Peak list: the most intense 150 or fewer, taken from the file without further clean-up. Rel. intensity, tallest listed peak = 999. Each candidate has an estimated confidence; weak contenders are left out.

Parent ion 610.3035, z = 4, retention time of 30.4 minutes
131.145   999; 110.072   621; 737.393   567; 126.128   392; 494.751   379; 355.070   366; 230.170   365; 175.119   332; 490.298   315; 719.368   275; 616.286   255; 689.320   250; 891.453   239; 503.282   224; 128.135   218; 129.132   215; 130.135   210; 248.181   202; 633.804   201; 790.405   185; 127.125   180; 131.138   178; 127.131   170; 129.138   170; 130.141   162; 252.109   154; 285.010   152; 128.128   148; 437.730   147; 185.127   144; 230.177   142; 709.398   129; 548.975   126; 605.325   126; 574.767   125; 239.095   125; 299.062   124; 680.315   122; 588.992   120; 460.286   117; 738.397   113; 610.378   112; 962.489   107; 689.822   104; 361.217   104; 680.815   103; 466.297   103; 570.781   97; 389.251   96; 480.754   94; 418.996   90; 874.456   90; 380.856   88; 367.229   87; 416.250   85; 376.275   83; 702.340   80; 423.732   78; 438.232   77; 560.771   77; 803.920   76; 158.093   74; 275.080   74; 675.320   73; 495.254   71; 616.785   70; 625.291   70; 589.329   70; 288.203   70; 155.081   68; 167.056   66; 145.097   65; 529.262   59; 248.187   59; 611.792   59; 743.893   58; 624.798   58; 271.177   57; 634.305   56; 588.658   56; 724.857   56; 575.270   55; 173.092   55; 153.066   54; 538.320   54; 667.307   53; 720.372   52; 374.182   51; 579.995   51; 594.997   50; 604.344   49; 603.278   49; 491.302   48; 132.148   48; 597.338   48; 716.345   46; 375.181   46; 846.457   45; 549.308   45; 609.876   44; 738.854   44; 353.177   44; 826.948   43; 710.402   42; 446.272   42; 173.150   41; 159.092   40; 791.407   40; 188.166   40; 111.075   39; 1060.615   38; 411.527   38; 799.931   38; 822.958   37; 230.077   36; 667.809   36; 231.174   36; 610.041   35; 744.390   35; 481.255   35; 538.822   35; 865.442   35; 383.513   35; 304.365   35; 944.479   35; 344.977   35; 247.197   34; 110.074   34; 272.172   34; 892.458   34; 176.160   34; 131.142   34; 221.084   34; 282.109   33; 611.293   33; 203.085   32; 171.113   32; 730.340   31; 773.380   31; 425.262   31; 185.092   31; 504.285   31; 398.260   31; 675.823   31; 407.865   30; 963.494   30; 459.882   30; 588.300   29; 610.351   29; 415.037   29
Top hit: (+229.16)-WSPHHNC(+57.02)TQVATANDTTLR
Certainty: confident, 99%
Modified residues: a TMT 6/10/11-plex tag on the N-terminus and carbamidomethylation on C7
Calculated mass: 2437.1760 Da
Protein: EARP and GARP complex-interacting protein 1 (EIPR1, Q53HC9)
Residues: 192-210
Taxon: Homo sapiens
Neutral mass: 2437.185 Da
Fragment matches: H immonium (110.072) | H immonium iso1 (111.075) | reporter (126.128) | reporter (127.125) | reporter (127.131) | reporter (128.128) | reporter (128.135) | reporter (129.132) | reporter (129.138) | reporter (130.135) | reporter (130.141) | reporter (131.138) | reporter (131.142) | reporter (131.145) | reporter iso1 (132.148) | int AT-CO (145.097) | int AT-H2O (155.081) | y1-NH3 (158.093) | W immonium (159.092) | int VA (171.113) | int AT (173.092) | y1 (175.119) | int SP (185.092) | int ND (230.077) | whole tag (230.170) | whole tag iso1 (231.174) | int HN (252.109) | y2-NH3 (271.177) | int NC(+57.02) (275.080) | y2 (288.203) | b7 3+ (383.513) | y3 (389.251) | b1 (416.250) | b5 2+ (437.730) | b5 2+ iso1 (438.232) | b9 3+ (459.882) | y4 (490.298) | y4 iso1 (491.302) | b6 2+ (494.751) | b6 2+ iso1 (495.254) | b2 (503.282) | b2 iso1 (504.285) | b7 2+ (574.767) | b7 2+ iso1 (575.270) | y5-NH3 (588.300) | y5 (605.325) | b8-H2O 2+ (616.286) | b8-H2O 2+ iso1 (616.785) | b8 2+ (625.291) | b9-H2O 2+ (680.315) | b9-H2O 2+ iso1 (680.815) | b9 2+ (689.320) | b9 2+ iso1 (689.822) | y6-NH3 (702.340) | a4 (709.398) | a4 iso1 (710.402) | y6 (719.368) | y6 iso1 (720.372) | b10-NH3 2+ (730.340) | b4 (737.393) | b4 iso1 (738.397) | b10 2+ (738.854) | y7-NH3 (773.380) | y7 (790.405) | y7 iso1 (791.407) | a5 (846.457) | b5 (874.456) | y8 (891.453) | y8 iso1 (892.458) | y9-H2O (944.479) | y9 (962.489) | y9 iso1 (963.494)

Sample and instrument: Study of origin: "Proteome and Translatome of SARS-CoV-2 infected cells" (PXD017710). The sample was obtained from Homo sapiens. Recorded for this sample: run type: fraction series; material: cells; fraction: 8. The peptides result from digestion with trypsin. The peptide ions were fragmented by HCD; the mass spectrometer was Q Exactive HF.